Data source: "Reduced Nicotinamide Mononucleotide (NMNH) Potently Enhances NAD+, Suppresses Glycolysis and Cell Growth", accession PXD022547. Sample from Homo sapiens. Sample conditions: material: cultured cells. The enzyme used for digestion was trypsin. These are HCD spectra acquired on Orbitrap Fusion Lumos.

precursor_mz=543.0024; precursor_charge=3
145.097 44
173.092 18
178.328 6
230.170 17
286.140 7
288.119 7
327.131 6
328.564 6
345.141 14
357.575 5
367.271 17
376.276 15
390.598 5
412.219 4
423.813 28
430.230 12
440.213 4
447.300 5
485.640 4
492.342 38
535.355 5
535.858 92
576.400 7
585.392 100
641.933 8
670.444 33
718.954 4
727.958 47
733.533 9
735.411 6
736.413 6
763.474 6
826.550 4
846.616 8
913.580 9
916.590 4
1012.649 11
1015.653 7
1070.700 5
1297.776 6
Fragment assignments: 585.39 -> y6++ | 535.86 -> y5++ | 727.96 -> y9++ | 145.10 -> a2 | 492.34 -> y4++ | 670.44 -> y8++ | 423.81 -> y3++ | 173.09 -> b2 | 230.17 -> whole tag | 367.27 -> y2++ | 376.28 -> y1 | 345.14 -> b4 | 733.53 -> y2 | 641.93 -> y7++ | 846.62 -> y3 | 288.12 -> b3 | 286.14 -> internal DGI | 327.13 -> b4-H2O | 763.47 -> y10++ | 1070.70 -> y5 | 447.30 -> y8+++ | 718.95 -> y9-H2O++ | 440.21 -> b5-H2O | 485.64 -> y9+++
Leading candidate: TADGIVSHLK[TMT6plex]K[TMT6plex] (very high, 99%)
Intensity explained: 84%
Protein match: Protein disulfide-isomerase A3 (PDIA3, P30101)
Position in protein: 120-130
Taxon: Homo sapiens
Residues whose order the peaks leave open: none